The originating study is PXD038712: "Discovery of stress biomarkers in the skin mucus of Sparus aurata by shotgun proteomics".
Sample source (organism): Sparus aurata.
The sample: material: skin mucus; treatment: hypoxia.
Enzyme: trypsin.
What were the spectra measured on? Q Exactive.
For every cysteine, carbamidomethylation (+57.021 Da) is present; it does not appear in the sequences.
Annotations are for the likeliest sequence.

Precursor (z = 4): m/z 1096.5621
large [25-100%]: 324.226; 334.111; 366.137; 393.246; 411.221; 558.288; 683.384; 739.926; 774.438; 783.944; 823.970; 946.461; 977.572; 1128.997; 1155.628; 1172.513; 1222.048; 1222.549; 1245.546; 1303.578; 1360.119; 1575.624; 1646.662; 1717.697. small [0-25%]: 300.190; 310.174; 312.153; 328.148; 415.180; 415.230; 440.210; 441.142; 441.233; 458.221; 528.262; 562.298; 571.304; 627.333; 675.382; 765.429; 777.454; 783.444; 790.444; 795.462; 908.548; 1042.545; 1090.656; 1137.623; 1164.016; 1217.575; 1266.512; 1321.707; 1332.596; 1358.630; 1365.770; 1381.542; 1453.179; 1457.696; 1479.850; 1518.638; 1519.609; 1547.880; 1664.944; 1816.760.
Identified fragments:
int LSV 300.190
y2 310.174
b3-H2O 312.153
int LPL 324.226
int PTE 328.148
y3 411.221
int SPTE 415.180
b4-H2O 440.210
int PTEI 441.233
b4 458.221
y4 558.288
b5 571.304
b12++ 683.384
b13++ 739.926
b14-H2O++ 774.438
b14++ 783.444
b14++ 13C 783.944
b15-H2O++ 823.970
y7 946.461
b9 1042.545
y19++ 1128.997
b10-H2O 1137.623
b10 1155.628
y20++ 1172.513
y21++ 1222.048
y21++ 13C 1222.549
y9 1266.512
y22++ 1303.578
y23++ 1360.119
b12 1365.770
y10 1381.542
y25++ 1453.179
b14-H2O 1547.880
y12 1575.624
y13 1646.662
b15 1664.944
y14 1717.697
y15 1816.760
Plausible peptides:
  EVTQLTVDRLPLLSVLYVSPTEIVAAGHDCCPYQFTYK 90%
Elemental formula: C198H308N48O60S2
Precursor error: +5.2 ppm
Matched intensity: 69%
Backbone bonds with an ion: 22 of 37
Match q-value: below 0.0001
Source protein: Actin-related protein 2/3 complex subunit (zgc:86896, A0A671UDP1)
Protein positions: 236-273
Precursor neutral mass: 4382.219 Da
Order not fixed by the main ion series: E1-Q4, T6-R9, P11-L12, P20-I23, G27-H28, P32-Q34, Y37-K38